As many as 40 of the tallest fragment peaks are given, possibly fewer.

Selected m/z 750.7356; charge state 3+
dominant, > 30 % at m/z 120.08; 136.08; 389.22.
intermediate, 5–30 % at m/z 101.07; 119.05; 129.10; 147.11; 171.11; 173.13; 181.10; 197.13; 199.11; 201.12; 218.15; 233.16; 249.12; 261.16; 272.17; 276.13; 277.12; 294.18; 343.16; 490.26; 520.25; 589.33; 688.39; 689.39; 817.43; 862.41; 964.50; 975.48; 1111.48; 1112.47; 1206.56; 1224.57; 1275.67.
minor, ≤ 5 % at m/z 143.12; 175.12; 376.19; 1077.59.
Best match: LFQMINDLPTIFEVVTGNAK (prob. 99%)
Molecular formula: C103H164N24O30S
Calculated mass: 2249.1766 Da
Observed mass: 2249.185 Da
Order not fixed by the main ion series: L1-F2, I5-D7, L8-T10, T16-N18
Assigned peaks: 101.07 -> immonium Q | 120.08 -> immonium F | 129.10 -> y1-H2O | 147.11 -> y1 | 171.11 -> internal PT-CO | 181.10 -> internal PT-H2O | 199.11 -> internal PT | 201.12 -> y2-NH3 | 218.15 -> y2 | 233.16 -> a2 | 249.12 -> internal FE-CO | 261.16 -> b2 | 276.13 -> internal FQ | 277.12 -> internal FE | 343.16 -> internal IND | 376.19 -> internal FEV | 389.22 -> b3 | 490.26 -> y5 | 520.25 -> b4 | 589.33 -> y6 | 688.39 -> y7 | 817.43 -> y8 | 862.41 -> b7 | 964.50 -> y9 | 1077.59 -> y10

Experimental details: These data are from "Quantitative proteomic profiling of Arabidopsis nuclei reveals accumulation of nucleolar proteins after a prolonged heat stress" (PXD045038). The material is from Arabidopsis thaliana. Recorded for this sample: strain: Col-0; material: seedling nuclei; time: 15-day-old seedlings; medium: MS medium with 1% sucrose; extract: nuclear protein extract. Proteolysis was carried out with trypsin. Instrument of acquisition: Q Exactive Plus.